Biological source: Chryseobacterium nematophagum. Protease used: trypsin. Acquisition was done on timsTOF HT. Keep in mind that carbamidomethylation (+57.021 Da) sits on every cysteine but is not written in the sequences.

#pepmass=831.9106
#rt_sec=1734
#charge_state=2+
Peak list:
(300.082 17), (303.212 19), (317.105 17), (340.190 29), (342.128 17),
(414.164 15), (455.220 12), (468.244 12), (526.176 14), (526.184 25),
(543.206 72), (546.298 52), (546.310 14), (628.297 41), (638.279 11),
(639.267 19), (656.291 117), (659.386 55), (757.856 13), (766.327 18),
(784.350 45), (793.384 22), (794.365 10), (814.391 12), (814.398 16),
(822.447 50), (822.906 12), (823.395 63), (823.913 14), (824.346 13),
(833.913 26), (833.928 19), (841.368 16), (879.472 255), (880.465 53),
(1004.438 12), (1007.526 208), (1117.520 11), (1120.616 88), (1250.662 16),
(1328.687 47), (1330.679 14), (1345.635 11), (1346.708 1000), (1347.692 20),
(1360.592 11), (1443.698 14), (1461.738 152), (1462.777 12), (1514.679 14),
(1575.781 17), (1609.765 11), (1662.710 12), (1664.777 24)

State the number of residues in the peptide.
The peptide is 14 residues long.

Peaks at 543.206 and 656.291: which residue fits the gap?
The two peaks differ by 113.085; this matches leucine or isoleucine (L/I), residue mass 113.084.

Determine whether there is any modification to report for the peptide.
Nope.

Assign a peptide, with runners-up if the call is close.
SNDPEIQGYINEKR
Match probability: 0.99

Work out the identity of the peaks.
303.212 y2; 546.298 y4; 659.386 y5; 822.447 y6; 879.472 y7; 1007.526 y8; 1120.616 y9; 1346.708 y11; 1461.738 y12; 1575.781 y13; 414.164 b4; 543.206 b5; 656.291 b6; 784.350 b7; 841.368 b8; 1004.438 b9; 1117.520 b10; 1360.592 b12; 1328.687 y11-H2O; 300.082 b3-NH3; 526.176 b5-NH3; 638.279 b6-H2O; 639.267 b6-NH3; 824.346 b8-NH3; 628.297 a6; 822.906 parent-H2O^2; 823.395 parent-NH3^2; 340.190 int PEI; 342.128 int DPE; 468.244 int PEIQ

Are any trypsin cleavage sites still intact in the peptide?
Yes, 1: after K13.

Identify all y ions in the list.
y2, y4, y5, y6, y7, y8, y9, y11, y12 and y13.

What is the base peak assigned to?
Assignment for m/z 1346.708: y11, i.e. the last 11 residues (PEIQGYINEKR), charge 1+.